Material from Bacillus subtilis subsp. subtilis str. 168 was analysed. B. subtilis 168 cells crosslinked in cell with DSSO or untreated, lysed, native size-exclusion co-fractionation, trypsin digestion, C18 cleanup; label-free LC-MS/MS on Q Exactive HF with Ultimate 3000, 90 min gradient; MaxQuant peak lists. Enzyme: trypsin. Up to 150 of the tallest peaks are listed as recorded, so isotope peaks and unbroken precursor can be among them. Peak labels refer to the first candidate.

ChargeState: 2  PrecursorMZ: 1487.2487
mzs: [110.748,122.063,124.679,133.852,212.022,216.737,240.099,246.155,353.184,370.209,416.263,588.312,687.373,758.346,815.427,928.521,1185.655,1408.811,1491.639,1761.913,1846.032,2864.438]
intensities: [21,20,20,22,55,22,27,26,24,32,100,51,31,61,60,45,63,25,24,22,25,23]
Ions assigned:
- y2 +AR, 246.16
- y4 +GI, 416.26
- y6 +GD, 588.31
- y7 +V, 687.37
- y8 +Q, 815.43
- y9 +I, 928.52
- y12 +GTV, 1185.66
- b3 +QQI, 370.21
- b2-NH3, 240.10
- b3-NH3, 353.18
- b6-NH3, 758.35
Ranking:
  QQIQNYQSDIEVQDVGTVIQVGDGIAR: 90%
Modifications: none | Chemical formula: C126H205N37O46 | Calculated monoisotopic mass: 2972.4839 Da | Precursor error: -0.4 ppm | Bond coverage: 8 of 26 | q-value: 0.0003 | Protein: ATP synthase subunit alpha (atpA, P37808) | Organism: Bacillus subtilis